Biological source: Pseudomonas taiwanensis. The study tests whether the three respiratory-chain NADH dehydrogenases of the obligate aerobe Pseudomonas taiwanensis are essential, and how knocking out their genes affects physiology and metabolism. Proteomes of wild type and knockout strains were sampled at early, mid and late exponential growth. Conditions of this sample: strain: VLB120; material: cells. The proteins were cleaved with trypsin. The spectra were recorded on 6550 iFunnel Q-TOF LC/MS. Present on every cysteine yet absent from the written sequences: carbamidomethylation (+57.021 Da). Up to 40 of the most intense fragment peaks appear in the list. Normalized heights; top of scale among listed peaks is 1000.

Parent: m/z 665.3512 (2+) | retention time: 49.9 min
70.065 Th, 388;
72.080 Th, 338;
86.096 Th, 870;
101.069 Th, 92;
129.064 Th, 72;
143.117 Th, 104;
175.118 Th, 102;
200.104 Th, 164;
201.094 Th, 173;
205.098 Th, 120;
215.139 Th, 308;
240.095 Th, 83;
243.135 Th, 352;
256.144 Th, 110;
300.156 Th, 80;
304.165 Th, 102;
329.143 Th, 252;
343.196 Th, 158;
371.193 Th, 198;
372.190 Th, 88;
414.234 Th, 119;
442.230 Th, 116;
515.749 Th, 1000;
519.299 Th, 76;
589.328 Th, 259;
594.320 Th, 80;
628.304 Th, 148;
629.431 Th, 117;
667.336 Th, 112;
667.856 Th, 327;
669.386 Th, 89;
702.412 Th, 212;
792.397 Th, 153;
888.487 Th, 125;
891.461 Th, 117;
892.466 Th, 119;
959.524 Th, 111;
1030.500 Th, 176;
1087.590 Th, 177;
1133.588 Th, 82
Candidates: {"IEGAAWLAETIR": "fairly high"}
PTMs: none; Molecular formula: C60H96N16O18; Precursor error: -15.8 ppm; Cleavages seen: 7 of 11; Species: Pseudomonas taiwanensis; Observed mass: 1328.688 Da
Ion assignments:
70.065 Th, 388 ?;
72.080 Th, 338 ?;
86.096 Th, 870 immonium L/I;
101.069 Th, 92 internal-GA-CO;
129.064 Th, 72 internal-GA;
143.117 Th, 104 ?;
175.118 Th, 102 y1;
200.104 Th, 164 internal-GAA;
201.094 Th, 173 ?;
205.098 Th, 120 ?;
215.139 Th, 308 a2;
240.095 Th, 83 ?;
243.135 Th, 352 b2;
256.144 Th, 110 ?;
300.156 Th, 80 b3;
304.165 Th, 102 ?;
329.143 Th, 252 internal-EGAA;
343.196 Th, 158 y6-NH3^2;
371.193 Th, 198 b4;
372.190 Th, 88 ?;
414.234 Th, 119 a5;
442.230 Th, 116 b5;
515.749 Th, 1000 ?;
519.299 Th, 76 ?;
589.328 Th, 259 y5;
594.320 Th, 80 ?;
628.304 Th, 148 b6;
629.431 Th, 117 ?;
667.336 Th, 112 ?;
667.856 Th, 327 ?;
669.386 Th, 89 ?;
702.412 Th, 212 y6;
792.397 Th, 153 ?;
888.487 Th, 125 y7;
891.461 Th, 117 ?;
892.466 Th, 119 ?;
959.524 Th, 111 y8;
1030.500 Th, 176 ?;
1087.590 Th, 177 y10;
1133.588 Th, 82 ?